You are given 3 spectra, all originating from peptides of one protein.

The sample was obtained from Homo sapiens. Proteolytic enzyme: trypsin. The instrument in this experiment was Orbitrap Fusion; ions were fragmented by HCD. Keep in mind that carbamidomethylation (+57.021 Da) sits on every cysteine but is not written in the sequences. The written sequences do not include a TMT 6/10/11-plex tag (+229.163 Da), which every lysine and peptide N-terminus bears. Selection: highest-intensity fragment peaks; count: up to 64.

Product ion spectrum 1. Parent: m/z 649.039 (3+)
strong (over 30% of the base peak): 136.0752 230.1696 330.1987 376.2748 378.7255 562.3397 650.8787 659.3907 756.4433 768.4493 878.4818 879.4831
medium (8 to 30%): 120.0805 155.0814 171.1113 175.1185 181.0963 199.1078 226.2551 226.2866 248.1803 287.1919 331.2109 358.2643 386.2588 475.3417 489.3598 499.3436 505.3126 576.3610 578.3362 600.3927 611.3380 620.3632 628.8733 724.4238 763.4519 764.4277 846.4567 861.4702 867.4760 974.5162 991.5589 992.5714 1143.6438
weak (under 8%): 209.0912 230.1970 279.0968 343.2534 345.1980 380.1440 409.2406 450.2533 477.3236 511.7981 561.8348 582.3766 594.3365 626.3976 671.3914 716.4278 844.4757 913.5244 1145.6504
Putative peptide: GVITYDLPTPPGEK
Certainty: 0.99
Peak annotations: 376.2748 y1, 505.3126 y2, 562.3397 y3, 659.3907 y4, 330.1987 y4++, 756.4433 y5, 378.7255 y5++, 287.1919 b1, 386.2588 b2, 499.3436 b3, 600.3927 b4, 763.4519 b5, 878.4818 b6, 991.5589 b7, 582.3766 b4-H2O, 358.2643 a2, 155.0814 PG internal, 171.1113 PT-CO internal, 181.0963 PT-H2O internal, 199.1078 PT internal, 279.0968 YD internal, 380.1440 TYD internal, 409.2406 LPTP internal, 136.0752 Imm-Y, 230.1696 whole tag, 879.4831 b6 isotope

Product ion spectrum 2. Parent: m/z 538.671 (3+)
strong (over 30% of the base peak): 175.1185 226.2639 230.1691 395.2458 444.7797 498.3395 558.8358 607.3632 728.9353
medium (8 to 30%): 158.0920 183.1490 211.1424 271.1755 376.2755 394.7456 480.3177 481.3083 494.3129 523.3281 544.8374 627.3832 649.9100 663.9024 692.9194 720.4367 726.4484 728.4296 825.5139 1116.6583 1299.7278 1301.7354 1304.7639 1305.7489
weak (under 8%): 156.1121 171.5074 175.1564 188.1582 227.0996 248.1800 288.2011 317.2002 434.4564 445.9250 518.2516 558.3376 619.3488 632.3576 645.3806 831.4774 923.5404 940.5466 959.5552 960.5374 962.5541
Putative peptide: SKDVVEPLLR
Certainty: 0.99
Peak annotations: 175.1185 y1, 288.2011 y2, 498.3395 y4, 627.3832 y5, 726.4484 y6, 825.5139 y7, 940.5466 y8, 317.2002 b1, 395.2458 b3++, 444.7797 b4++, 494.3129 b5++, 1116.6583 b6, 558.8358 b6++, 607.3632 b7++, 663.9024 b8++, 720.4367 b9++, 158.0920 y1-NH3, 271.1755 y2-NH3, 481.3083 y4-NH3, 183.1490 PL-CO internal, 211.1424 PL internal, 227.0996 EP internal, 230.1691 whole tag

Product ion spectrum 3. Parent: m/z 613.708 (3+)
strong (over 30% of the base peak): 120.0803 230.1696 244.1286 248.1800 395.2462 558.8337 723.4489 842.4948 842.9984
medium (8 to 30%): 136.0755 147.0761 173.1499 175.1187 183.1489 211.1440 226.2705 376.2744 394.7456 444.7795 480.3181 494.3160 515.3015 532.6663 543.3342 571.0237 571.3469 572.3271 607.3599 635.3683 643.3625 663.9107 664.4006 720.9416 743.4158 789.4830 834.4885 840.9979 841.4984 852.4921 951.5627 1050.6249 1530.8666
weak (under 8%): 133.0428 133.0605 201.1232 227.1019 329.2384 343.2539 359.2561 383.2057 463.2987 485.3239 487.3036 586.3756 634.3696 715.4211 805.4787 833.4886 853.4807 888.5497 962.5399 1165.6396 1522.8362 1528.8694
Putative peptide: SKDVVEPLLRPQ
Certainty: 0.99
Peak annotations: 147.0761 y1, 244.1286 y2, 723.4489 y6, 852.4921 y7, 951.5627 y8, 1050.6249 y9, 1165.6396 y10, 789.4830 b3, 395.2462 b3++, 888.5497 b4, 444.7795 b4++, 494.3160 b5++, 558.8337 b6++, 607.3599 b7++, 663.9107 b8++, 227.1019 y2-NH3, 383.2057 y3-NH3, 834.4885 y7-H2O, 230.1696 whole tag

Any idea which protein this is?
Valine--tRNA ligase (VARS1, P26640).

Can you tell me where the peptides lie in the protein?
GVITYDLPTPPGEK (276-289), SKDVVEPLLR (666-675), SKDVVEPLLRPQ (666-677).

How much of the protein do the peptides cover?
Coverage = 26/1264 residues = 2%.